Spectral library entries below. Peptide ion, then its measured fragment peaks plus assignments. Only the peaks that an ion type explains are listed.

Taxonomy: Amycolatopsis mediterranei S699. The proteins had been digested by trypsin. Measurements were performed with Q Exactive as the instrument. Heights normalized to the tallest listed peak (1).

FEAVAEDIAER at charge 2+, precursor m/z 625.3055
Mz 102.0550; abundance 0.07; id E immonium
Mz 120.0805; abundance 0.82; id F immonium
Mz 143.1170; abundance 0.09; id int AV-CO
Mz 171.1120; abundance 0.07; id int AV
Mz 175.1183; abundance 0.25; id y1
Mz 249.1218; abundance 0.68; id a2
Mz 277.1171; abundance 0.79; id b2
Mz 348.1534; abundance 0.53; id b3
Mz 375.1988; abundance 0.07; id y3
Mz 488.2784; abundance 0.27; id y4
Mz 603.3082; abundance 0.10; id y5
Mz 732.3493; abundance 0.29; id y6
Mz 803.3884; abundance 1.00; id y7
Mz 902.4521; abundance 0.44; id y8
Mz 973.4859; abundance 0.84; id y9
Mz 1102.5260; abundance 0.06; id y10
Confidence in the match: 99%

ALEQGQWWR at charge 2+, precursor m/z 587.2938
Mz 84.0446; abundance 0.11; id E-H2O immonium
Mz 86.0968; abundance 1.00; id L/I immonium
Mz 102.0552; abundance 0.12; id E immonium
Mz 157.1332; abundance 0.82; id a2
Mz 159.0904; abundance 0.07; id W immonium
Mz 175.1187; abundance 0.35; id y1
Mz 185.1281; abundance 0.39; id b2
Mz 314.1703; abundance 0.08; id b3
Mz 361.1994; abundance 0.12; id y2
Mz 547.2775; abundance 0.12; id y3
Mz 732.3610; abundance 0.13; id y5
Confidence in the match: 99%

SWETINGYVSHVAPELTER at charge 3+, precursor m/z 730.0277
Mz 159.0912; abundance 0.09; id W immonium
Mz 175.1189; abundance 0.10; id y1
Mz 187.1050; abundance 0.09; id int VS
Mz 200.1384; abundance 0.09; id int IN-CO
Mz 228.1342; abundance 0.22; id int IN
Mz 246.1236; abundance 1.00; id a2
Mz 274.1178; abundance 0.97; id b2
Mz 285.1553; abundance 0.18; id int ING
Mz 403.1601; abundance 0.06; id b3
Mz 744.3899; abundance 0.65; id y6
Mz 786.3870; abundance 0.33; id y14++
Mz 815.4285; abundance 0.65; id y7
Mz 842.9290; abundance 0.19; id y15++
Mz 893.4494; abundance 0.28; id y16++
Mz 914.4861; abundance 0.36; id y8
Mz 948.9679; abundance 0.07; id y17-H2O++
Mz 957.9805; abundance 0.41; id y17++
Mz 1051.5392; abundance 0.11; id y9
Mz 1138.5841; abundance 0.44; id y10
Mz 1237.6344; abundance 0.27; id y11
Mz 1571.7593; abundance 0.07; id y14
Confidence in the match: 99%

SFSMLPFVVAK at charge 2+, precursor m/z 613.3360
Mz 86.0969; abundance 0.18; id L/I immonium
Mz 104.0527; abundance 0.02; id M immonium
Mz 120.0808; abundance 0.21; id F immonium
Mz 129.1021; abundance 0.04; id y1-H2O
Mz 147.1129; abundance 0.04; id y1
Mz 207.1124; abundance 1.00; id a2
Mz 217.1346; abundance 0.03; id int ML-CO
Mz 218.1500; abundance 0.03; id y2
Mz 219.0800; abundance 0.04; id int SM
Mz 235.1075; abundance 0.23; id b2
Mz 245.1293; abundance 0.11; id int ML
Mz 304.1286; abundance 0.17; id b3-H2O
Mz 317.2185; abundance 0.11; id y3
Mz 322.1389; abundance 0.15; id b3
Mz 344.1975; abundance 0.21; id int PFV
Mz 416.2849; abundance 0.03; id y4
Mz 435.1688; abundance 0.03; id b4-H2O
Mz 443.2633; abundance 0.10; id int PFVV
Mz 514.3007; abundance 0.04; id int PFVVA
Mz 660.4073; abundance 0.50; id y6
Mz 773.4811; abundance 0.14; id y7
Mz 904.5175; abundance 0.03; id y8
Mz 991.5581; abundance 0.20; id y9
Confidence in the match: 99%

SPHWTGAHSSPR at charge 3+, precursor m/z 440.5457
Mz 110.0714; abundance 1.00; id H immonium
Mz 157.0966; abundance 0.11; id a2
Mz 159.0912; abundance 0.11; id W immonium
Mz 175.1188; abundance 0.20; id y1
Mz 185.0923; abundance 0.08; id b2
Mz 235.1201; abundance 0.06; id int PH
Mz 272.1704; abundance 0.06; id y2
Mz 283.1461; abundance 0.07; id y5-H2O++
Mz 292.1503; abundance 0.16; id y5++
Mz 296.1508; abundance 0.11; id int HW-CO
Mz 304.1390; abundance 0.12; id b3-H2O
Mz 324.1447; abundance 0.14; id int HW
Mz 356.1814; abundance 0.06; id y7++
Mz 359.2052; abundance 0.09; id y3
Mz 379.1832; abundance 0.26; id y10+++
Mz 406.7038; abundance 0.13; id y8++
Mz 446.2348; abundance 0.49; id y4
Mz 490.7386; abundance 0.06; id y9-H2O++
Mz 491.2320; abundance 0.16; id y9-NH3++
Mz 499.7415; abundance 0.12; id y9++
Mz 568.2705; abundance 0.07; id y10++
Mz 583.2935; abundance 0.08; id y5
Mz 711.3543; abundance 0.12; id y7
Mz 812.3995; abundance 0.17; id y8
Confidence in the match: 99%